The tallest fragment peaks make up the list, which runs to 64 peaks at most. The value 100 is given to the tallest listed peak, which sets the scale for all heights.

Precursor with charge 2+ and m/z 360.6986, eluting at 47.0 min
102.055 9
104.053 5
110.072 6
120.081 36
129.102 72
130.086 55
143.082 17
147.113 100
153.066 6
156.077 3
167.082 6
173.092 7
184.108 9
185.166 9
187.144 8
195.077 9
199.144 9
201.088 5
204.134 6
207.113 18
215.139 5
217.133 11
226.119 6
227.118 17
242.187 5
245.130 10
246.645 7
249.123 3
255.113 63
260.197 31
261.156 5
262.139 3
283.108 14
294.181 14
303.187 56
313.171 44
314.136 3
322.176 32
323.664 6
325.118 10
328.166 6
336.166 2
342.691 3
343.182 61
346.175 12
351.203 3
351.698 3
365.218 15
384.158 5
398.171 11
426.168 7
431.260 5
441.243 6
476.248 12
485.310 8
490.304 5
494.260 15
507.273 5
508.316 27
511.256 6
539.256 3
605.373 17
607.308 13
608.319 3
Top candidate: none found
Observed mass: 719.383 Da

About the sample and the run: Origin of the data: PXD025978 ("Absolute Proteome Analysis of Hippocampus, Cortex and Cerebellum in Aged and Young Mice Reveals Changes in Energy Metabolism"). The analysed material came from Mus musculus. Proteins were cut into peptides with trypsin. The instrument in this experiment was Q Exactive HF; ions were fragmented by HCD.